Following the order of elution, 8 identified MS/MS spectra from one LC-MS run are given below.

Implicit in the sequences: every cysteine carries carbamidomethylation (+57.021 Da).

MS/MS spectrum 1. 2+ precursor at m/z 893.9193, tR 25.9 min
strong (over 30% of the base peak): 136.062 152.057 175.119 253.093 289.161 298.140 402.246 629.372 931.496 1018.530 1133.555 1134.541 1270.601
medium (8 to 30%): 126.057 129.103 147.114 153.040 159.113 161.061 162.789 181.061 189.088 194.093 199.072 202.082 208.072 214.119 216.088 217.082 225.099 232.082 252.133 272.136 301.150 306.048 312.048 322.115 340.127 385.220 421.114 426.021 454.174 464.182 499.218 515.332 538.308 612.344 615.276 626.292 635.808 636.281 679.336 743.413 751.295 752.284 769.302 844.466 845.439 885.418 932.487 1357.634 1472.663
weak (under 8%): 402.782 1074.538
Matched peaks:
175.119,y1
289.161,y2
402.246,y3
515.332,y4
629.372,y5
743.413,y6
844.466,y7
931.496,y8
1018.530,y9
1133.555,y10
1270.601,y11
635.808,y11++
1357.634,y12
679.336,y12++
217.082,b2
769.302,b7
272.136,y2-NH3
385.220,y3-NH3
612.344,y5-NH3
199.072,b2-H2O
298.140,b3-H2O
499.218,b5-H2O
636.281,b6-H2O
751.295,b7-H2O
752.284,b7-NH3
189.088,a2
885.418,precursor-NH3++
202.082,internal NS
214.119,internal VN
225.099,internal SH
253.093,internal HD
301.150,internal SVN
322.115,internal SHD-H2O
340.127,internal SHD
Candidates, best first:
  ESVNSHDSSTNNLINR - 99%

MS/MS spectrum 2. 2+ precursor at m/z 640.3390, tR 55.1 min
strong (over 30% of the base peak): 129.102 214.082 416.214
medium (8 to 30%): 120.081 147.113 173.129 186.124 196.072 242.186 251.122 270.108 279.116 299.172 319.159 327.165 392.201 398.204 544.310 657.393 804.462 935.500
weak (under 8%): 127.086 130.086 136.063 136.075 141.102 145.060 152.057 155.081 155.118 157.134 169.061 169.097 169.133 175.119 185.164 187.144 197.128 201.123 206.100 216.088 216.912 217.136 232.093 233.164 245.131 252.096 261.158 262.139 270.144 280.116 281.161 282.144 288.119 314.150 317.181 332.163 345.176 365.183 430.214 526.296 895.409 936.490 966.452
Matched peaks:
147.113,y1
262.139,y2
319.159,y3
416.214,y4
544.310,y5
657.393,y6
804.462,y7
935.500,y8
145.060,b2
232.093,b3
345.176,b4
129.102,y1-H2O
130.086,y1-NH3
398.204,y4-H2O
526.296,y5-H2O
214.082,b3-H2O
327.165,b4-H2O
317.181,a4
127.086,internal PG-CO
155.081,internal PG
173.129,internal SL-CO
201.123,internal SL
217.136,internal LM-CO
233.164,internal FL-CO
242.186,internal LK
245.131,internal LM
251.122,internal MF-CO
261.158,internal FL
270.108,internal PGD
279.116,internal MF
332.163,internal SLM
392.201,internal LMF
120.081,Imm-F
Candidates, best first:
  GSSLMFLKPGDK - 99%

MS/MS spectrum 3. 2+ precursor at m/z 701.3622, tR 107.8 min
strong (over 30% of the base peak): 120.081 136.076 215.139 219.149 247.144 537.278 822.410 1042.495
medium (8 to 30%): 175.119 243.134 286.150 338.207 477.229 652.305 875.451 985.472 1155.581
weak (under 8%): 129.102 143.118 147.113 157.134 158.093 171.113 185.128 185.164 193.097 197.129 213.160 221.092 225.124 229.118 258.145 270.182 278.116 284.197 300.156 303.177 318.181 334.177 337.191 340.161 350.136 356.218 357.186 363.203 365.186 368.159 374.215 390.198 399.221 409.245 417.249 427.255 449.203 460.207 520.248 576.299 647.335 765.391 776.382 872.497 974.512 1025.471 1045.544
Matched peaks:
175.119,y1
303.177,y2
374.215,y3
537.278,y4
652.305,y5
765.391,y6
822.410,y7
985.472,y8
1042.495,y9
1155.581,y10
247.144,b2
417.249,b4
158.093,y1-NH3
286.150,y2-NH3
357.186,y3-NH3
520.248,y4-NH3
1025.471,y9-NH3
219.149,a2
143.118,internal IG-CO
171.113,internal IG
185.164,internal VI-CO
193.097,internal GY-CO
213.160,internal VI
221.092,internal GY
229.118,internal ID
270.182,internal VIG
278.116,internal GYG
334.177,internal IGY
350.136,internal DYA
449.203,internal YGID
120.081,Imm-F
136.076,Imm-Y
Candidates, best first:
  FVIGYGIDYAQR - 99%
Likely co-fragmented peptide: EILAVVEAVSNEK, charge 2, m/z 700.89; its peaks: y1 147.113, b2 243.134, b3 356.218, y3 390.198, b4 427.255, y4 477.229, y5 576.299, y6 647.335, y7 776.382, y8 875.451, y9 974.512

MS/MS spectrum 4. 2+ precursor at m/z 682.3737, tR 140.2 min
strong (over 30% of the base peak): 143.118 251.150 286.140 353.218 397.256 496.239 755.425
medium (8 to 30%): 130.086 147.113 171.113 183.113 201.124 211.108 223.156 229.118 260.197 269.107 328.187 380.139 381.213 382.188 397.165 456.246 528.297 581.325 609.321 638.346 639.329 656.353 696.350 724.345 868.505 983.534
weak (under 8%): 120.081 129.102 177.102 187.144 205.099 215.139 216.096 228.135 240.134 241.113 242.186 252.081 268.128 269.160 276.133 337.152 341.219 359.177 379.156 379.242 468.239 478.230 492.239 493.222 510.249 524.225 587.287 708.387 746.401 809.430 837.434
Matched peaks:
147.113,y1
260.197,y2
397.256,y3
528.297,y4
656.353,y5
755.425,y6
868.505,y7
983.534,y8
211.108,b2
268.128,b3
381.213,b4
496.239,b5
609.321,b6
708.387,b7
129.102,y1-H2O
130.086,y1-NH3
242.186,y2-H2O
379.242,y3-H2O
639.329,y5-NH3
478.230,b5-H2O
183.113,a2
240.134,a3
353.218,a4
581.325,a6
286.140,internal GID
328.187,internal DLV
341.219,internal LVQ
359.177,internal VQM
382.188,internal MHL
397.165,internal QMH
456.246,internal DLVQ
510.249,internal QMHL
Candidates, best first:
  (-17.03)-QVGIDLVQMHLK - 99%

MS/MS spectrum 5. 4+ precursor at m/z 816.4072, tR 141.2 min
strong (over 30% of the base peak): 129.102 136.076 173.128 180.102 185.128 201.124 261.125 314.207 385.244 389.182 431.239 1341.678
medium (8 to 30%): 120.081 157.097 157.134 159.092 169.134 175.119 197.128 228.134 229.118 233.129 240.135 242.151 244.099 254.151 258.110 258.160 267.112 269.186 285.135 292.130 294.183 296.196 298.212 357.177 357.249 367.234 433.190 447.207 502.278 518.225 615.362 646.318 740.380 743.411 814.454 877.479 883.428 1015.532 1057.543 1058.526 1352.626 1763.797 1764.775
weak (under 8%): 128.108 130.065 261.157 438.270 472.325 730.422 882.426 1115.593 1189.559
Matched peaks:
294.183,y2
431.239,y3
502.278,y4
615.362,y5
743.411,y6
814.454,y7
1057.543,y9
1763.797,y15
201.124,b2
314.207,b3
385.244,b4
129.102,y1-H2O
296.196,b3-H2O
367.234,b4-H2O
173.128,a2
357.249,a4
228.134,internal AGV
242.151,internal IAG
298.212,internal ILA
357.177,internal AGVE
389.182,internal PYQ
518.225,internal EPYQ
646.318,internal PYQEK
120.081,Imm-F
136.076,Imm-Y
Candidates, best first:
  SILAIAGVEPYQEKPGEEYMNEAQLAHFK - 90%
Likely co-fragmented peptide: IM(+15.99)WVMYEHPETHFEELALR, charge 3, m/z 816.39; its peaks: y1 175.119, b2 261.125, b3 447.207, y4 472.325, y7 877.479, y11 1341.678

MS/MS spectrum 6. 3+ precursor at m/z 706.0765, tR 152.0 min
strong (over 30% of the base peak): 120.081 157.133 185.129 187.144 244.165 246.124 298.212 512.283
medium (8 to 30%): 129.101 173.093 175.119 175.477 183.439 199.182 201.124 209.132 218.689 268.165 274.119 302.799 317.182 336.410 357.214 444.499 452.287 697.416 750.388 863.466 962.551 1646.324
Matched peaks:
244.165,y2
512.283,y5
750.388,y7
863.466,y8
962.551,y9
185.129,b2
298.212,b3
129.101,y1-H2O
452.287,b5-H2O
157.133,a2
173.093,internal AT
201.124,internal IS
357.214,internal SGLV
Candidates, best first:
  ALIATISSGLVQVITHPGNPK - 90%

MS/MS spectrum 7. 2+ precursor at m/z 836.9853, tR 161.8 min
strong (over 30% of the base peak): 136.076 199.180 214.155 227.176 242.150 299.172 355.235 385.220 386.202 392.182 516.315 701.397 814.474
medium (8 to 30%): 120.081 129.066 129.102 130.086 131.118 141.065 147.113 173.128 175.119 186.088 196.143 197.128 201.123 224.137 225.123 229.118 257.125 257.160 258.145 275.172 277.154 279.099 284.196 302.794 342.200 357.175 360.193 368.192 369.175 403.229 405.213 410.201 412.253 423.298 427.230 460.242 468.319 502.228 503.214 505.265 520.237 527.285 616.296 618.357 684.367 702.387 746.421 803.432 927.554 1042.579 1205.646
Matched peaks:
147.113,y1
275.172,y2
403.229,y3
516.315,y4
701.397,y6
814.474,y7
927.554,y8
1042.579,y9
1205.646,y10
227.176,b2
355.235,b3
468.319,b4
746.421,b6
129.102,y1-H2O
130.086,y1-NH3
257.160,y2-H2O
258.145,y2-NH3
385.220,y3-H2O
386.202,y3-NH3
684.367,y6-NH3
199.180,a2
186.088,internal GQ
201.123,internal DL-CO
214.155,internal LQ-CO
229.118,internal DL
242.150,internal LQ
257.125,internal QQ
277.154,internal LY
279.099,internal YD
284.196,internal LLG
299.172,internal LGQ
342.200,internal DLL
392.182,internal LYD
405.213,internal QLY
412.253,internal LLGQ
427.230,internal GQIQ
505.265,internal LYDL
520.237,internal QLYD
136.076,Imm-Y
Candidates, best first:
  LLQLYDLLGQIQQK - 99%

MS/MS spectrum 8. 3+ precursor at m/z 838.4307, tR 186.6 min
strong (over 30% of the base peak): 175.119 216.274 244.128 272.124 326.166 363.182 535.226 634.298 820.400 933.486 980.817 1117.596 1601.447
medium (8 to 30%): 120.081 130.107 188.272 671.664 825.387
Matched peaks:
175.119,y1
363.182,y3
535.226,y5
634.298,y6
820.400,y8
933.486,y9
1117.596,y11
272.124,b3
244.128,a3
Candidates, best first:
  DGVLDPLDIMNNVAIISVVGDGMR - 90%

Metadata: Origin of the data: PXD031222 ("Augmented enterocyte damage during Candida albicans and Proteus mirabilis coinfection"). Organisms in this study: Candida albicans and Proteus mirabilis HI4320. Recorded for this sample: strain: HI4320; medium: KBM cell culture medium; treatment: none (unconditioned medium); time: 5 h. The enzyme used for digestion was trypsin. Instrument of acquisition: Q Exactive HF.